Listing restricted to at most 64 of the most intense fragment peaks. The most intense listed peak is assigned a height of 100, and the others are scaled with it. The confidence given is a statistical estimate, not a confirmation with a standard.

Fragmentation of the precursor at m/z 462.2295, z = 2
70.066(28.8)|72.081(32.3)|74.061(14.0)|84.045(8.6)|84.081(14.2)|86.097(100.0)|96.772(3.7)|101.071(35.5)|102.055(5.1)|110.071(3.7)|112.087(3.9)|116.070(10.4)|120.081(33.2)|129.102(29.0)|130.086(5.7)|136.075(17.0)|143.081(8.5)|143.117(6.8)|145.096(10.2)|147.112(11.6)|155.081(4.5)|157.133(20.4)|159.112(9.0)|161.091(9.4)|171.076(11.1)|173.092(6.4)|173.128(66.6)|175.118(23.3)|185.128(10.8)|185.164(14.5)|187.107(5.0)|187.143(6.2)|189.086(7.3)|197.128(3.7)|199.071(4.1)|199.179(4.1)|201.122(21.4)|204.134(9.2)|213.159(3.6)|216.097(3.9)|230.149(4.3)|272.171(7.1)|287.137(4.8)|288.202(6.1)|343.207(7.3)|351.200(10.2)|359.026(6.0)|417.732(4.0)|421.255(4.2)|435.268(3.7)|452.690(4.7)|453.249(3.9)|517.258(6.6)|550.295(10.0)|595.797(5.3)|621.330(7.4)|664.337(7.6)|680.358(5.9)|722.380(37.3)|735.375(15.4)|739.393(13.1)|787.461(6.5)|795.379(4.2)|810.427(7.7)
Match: (+57.02)-ADDTIFGK
Confidence in the match: 40%
Also possible: anything else 60%
Peak annotations:
147.11 y1
204.13 y2
351.20 y3
680.36 y6
795.38 y7
129.10 y1-H2O
130.09 y1-NH3
187.11 y2-NH3
101.07 a1
216.10 a2
74.06 T immonium
84.08 K-NH3 immonium
86.10 L/I immonium
120.08 F immonium

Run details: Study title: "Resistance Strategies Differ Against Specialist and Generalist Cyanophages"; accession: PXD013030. Conditions of this sample: organism: Synechococcus; treatment: cyanophage infection. Digestion enzyme: trypsin. Fragment spectra were generated by HCD and measured on Q Exactive.